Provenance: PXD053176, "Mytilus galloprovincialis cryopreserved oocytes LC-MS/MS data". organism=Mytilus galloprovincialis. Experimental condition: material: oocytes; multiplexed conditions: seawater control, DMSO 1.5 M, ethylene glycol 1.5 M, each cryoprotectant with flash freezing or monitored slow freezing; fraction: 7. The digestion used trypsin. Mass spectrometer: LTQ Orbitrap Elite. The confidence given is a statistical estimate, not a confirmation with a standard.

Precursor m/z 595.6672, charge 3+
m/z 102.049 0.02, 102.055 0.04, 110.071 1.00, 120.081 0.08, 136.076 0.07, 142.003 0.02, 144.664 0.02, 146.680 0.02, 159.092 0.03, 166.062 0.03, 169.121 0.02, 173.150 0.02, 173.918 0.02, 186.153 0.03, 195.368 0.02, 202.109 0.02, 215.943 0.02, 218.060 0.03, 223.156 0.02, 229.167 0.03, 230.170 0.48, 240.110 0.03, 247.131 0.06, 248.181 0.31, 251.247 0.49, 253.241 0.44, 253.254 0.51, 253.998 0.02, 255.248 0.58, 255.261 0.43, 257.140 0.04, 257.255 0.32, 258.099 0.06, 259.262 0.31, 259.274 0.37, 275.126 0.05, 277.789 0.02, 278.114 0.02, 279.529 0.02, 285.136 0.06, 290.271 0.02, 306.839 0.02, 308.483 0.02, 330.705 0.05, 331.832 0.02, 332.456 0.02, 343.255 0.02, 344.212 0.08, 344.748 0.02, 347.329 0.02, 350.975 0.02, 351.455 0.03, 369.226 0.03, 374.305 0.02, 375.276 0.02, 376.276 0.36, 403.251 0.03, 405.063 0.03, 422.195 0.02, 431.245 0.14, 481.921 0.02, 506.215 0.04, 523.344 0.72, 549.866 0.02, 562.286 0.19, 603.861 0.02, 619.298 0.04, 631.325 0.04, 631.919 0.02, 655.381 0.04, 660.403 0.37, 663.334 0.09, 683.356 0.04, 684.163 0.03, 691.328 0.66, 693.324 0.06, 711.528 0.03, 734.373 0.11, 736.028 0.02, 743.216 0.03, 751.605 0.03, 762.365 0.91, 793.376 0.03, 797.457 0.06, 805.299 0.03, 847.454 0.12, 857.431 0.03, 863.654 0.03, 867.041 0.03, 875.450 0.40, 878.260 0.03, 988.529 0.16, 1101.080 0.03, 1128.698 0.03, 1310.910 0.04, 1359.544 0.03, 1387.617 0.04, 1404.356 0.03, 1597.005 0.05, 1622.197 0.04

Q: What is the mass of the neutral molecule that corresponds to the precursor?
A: 1783.980 Da [(m/z − 1.00728) × 3].

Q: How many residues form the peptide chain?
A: Length: 11 residues.

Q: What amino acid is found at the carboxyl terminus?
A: Lysine, K.

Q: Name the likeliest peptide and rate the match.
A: [+229.1629]-NSMEALIHHFK[+229.1629]
Conf.: 0.99

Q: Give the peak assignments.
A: y1 +K[+229.1629] = 376.276; y2 +F = 523.344; y3 +H = 660.403; y3(2+) = 330.705; y4 +H = 797.457; b1 +[+229.1629]-N = 344.212; b2 +S = 431.245; b3 +M = 562.286; b4 +E = 691.328; b5 +A = 762.365; b6 +L = 875.450; b7 +I = 988.529; b6-H2O = 857.431; a2 = 403.251; a4 = 663.334; a5 = 734.373; a6 = 847.454; int. HH-CO = 247.131; int. HF-CO = 257.140; int. HH = 275.126; int. HF = 285.136; int. HHF = 422.195; E immonium = 102.055; H immonium = 110.071; F immonium = 120.081; whole tag = 230.170

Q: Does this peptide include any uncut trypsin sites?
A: No site was missed.